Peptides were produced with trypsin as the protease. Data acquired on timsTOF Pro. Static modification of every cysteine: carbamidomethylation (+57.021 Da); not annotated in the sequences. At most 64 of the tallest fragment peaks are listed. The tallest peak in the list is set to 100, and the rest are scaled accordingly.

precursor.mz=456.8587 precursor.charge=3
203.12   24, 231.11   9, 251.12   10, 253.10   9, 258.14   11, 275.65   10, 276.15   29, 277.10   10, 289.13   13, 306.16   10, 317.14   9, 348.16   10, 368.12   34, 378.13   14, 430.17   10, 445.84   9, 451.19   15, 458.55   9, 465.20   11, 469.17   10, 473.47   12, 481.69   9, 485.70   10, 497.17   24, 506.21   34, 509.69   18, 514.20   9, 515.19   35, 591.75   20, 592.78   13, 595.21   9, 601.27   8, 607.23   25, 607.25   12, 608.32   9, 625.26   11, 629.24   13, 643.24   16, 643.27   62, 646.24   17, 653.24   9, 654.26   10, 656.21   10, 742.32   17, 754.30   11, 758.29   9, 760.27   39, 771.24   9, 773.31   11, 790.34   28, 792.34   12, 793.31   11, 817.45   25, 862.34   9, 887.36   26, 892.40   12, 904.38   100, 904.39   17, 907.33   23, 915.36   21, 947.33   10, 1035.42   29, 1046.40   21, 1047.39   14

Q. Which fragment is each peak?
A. 904.38: y7; 643.27: y5; 515.19: internal FHDD; 506.21: y4; 1035.42: y8; 276.15: y2; 790.34: y6; 887.36: y7-NH3; 497.17: internal HDDE; 591.75: y9^2; 451.19: prec-NH3^3; 773.31: y6-NH3; 465.20: b3; 625.26: y5-H2O; 306.16: a2

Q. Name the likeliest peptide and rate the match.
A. WFMNFHDDEK (prob. 99%)

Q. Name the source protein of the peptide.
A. AP-2 complex subunit sigma (EDS130_LOCUS36933, A0A815MAB3, Adineta ricciae), residues 1405 to 1414; the same sequence is also encoded elsewhere (other genes: 4).

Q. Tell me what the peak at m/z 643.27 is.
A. The ion y5 accounts for m/z 643.27: the last 5 residues (HDDEK), charge 1+.

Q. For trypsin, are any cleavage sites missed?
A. No.

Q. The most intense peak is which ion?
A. At m/z 904.38: y7, corresponding to the last 7 residues (NFHDDEK), charge 1+.